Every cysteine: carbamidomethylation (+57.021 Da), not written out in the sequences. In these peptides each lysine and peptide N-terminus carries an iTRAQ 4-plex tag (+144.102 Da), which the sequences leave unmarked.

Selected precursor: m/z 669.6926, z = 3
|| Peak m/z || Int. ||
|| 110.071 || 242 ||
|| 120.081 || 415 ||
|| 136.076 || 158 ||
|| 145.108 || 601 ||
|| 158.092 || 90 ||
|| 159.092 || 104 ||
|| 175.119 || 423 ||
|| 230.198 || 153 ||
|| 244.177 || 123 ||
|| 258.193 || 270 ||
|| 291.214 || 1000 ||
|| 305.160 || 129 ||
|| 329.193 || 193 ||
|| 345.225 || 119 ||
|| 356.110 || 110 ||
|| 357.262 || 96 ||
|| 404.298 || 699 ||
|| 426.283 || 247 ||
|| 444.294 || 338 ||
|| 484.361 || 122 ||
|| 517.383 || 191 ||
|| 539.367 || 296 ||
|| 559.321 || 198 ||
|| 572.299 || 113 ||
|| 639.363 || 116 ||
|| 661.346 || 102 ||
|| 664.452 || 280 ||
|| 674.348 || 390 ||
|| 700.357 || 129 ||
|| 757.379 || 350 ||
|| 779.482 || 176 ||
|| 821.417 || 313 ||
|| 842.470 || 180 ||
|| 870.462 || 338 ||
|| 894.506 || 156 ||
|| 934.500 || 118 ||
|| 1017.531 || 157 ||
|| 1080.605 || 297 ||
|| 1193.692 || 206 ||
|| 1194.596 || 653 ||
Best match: LLLPGWCHLTVEDGPR (90%)
Modifications: only the fixed ones; Calculated mass: 2006.0530 Da; Precursor mass error: +1.5 ppm; Bond coverage: 4 of 15; From protein: Neurochondrin (Ncdn, Q9Z0E0); Precursor neutral mass: 2006.056 Da
Peak annotations: immonium H (110.07), cleaved tag (145.11), y1-NH3+ (158.09), immonium W (159.09), y1+ (175.12), a1+ (230.20), b1+ (258.19), y3+ (329.19), b3+ (484.36)

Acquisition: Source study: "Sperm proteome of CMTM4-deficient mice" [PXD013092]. Sample source (organism): Mus musculus. The sample: material: sperm; itraq mix: Cmtm4 knockout and wild type. Digestion: trypsin. Instrument used: Q Exactive.